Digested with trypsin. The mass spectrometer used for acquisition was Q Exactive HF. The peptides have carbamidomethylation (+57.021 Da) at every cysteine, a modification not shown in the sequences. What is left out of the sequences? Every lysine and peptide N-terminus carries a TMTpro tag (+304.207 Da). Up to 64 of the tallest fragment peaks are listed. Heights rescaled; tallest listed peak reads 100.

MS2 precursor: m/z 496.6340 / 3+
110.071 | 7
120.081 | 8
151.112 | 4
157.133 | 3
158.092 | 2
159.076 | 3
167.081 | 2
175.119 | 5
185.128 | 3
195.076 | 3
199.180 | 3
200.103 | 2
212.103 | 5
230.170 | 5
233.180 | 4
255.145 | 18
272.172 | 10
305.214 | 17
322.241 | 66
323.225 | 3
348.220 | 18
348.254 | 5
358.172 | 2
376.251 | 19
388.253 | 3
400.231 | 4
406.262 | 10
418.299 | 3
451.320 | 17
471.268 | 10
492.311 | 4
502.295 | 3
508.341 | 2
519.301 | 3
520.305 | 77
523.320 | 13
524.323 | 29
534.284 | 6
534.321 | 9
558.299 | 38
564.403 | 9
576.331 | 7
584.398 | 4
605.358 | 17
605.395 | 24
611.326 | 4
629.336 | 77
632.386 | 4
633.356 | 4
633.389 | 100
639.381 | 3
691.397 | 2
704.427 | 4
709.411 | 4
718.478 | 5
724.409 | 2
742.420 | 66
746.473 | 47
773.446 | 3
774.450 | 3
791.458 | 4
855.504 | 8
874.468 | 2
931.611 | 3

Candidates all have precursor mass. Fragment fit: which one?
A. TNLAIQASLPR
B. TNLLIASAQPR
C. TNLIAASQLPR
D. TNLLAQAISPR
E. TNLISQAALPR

Best fit: B

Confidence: 0.99
Labelled peaks: {"internal-IA-CO": 157.133, "y1-NH3": 158.092, "internal-AS": 159.076, "y1": 175.119, "internal-IA": 185.128, "internal-AQ": 200.103, "y2-NH3": 255.145, "y2": 272.172, "whole tag": 305.214, "internal-ASAQ": 358.172, "y3": 400.231, "b1": 406.262, "y4": 471.268, "a2": 492.311, "b2-H2O": 502.295, "b2": 520.305, "y5": 558.299, "a3": 605.395, "y6-H2O": 611.326, "y6": 629.336, "b3": 633.389, "a4": 718.478, "y7-H2O": 724.409, "y7": 742.420, "b4": 746.473, "y8": 855.504}